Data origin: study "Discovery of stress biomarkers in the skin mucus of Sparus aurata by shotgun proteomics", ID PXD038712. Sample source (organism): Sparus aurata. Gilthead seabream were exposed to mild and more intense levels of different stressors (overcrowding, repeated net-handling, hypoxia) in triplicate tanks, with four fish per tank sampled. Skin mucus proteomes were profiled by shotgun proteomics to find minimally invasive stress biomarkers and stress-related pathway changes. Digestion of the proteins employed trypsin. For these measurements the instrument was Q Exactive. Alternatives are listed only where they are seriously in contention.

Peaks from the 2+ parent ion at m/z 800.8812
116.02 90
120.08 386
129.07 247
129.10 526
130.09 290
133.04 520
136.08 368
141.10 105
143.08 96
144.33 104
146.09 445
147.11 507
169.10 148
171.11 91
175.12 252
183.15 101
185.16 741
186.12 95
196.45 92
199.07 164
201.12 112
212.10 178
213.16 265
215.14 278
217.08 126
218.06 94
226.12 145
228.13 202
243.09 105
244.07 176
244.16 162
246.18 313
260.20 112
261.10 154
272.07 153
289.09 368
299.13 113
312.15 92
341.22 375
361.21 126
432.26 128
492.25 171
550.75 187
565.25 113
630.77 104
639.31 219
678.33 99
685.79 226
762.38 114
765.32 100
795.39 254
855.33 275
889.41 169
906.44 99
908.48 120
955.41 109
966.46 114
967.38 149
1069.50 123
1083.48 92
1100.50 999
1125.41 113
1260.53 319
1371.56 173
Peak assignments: {"y1 +K": 147.11, "y2 +V": 246.18, "y3 +D": 361.21, "y4 +M": 492.25, "y5 +F": 639.31, "y7 +SY": 889.41, "y9 +PN": 1100.50, "y9^2": 550.75, "y10 +C[Carbamidomethyl]": 1260.53, "y10^2": 630.77, "b2 +LV": 213.16, "b3 +Q": 341.22, "y1-H2O": 129.10, "y1-NH3": 130.09, "y9-NH3": 1083.48, "y11-NH3": 1371.56, "y11-H2O^2": 685.79, "a2": 185.16, "int PN": 212.10, "int VQ": 228.13, "int QC[Carbamidomethyl]-CO": 261.10, "int QC[Carbamidomethyl]": 289.09, "int PNS": 299.13, "imm F": 120.08, "imm C(cam)": 133.04, "imm Y": 136.08}
Peptide: LVQC[Carbamidomethyl]PNSYFMDVK
ID confidence: very strong
Mods: carbamidomethylation on C4
Precursor error: +3.3 ppm
Cleavages seen: 9 of 12
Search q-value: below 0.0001
Taxon: Sparus aurata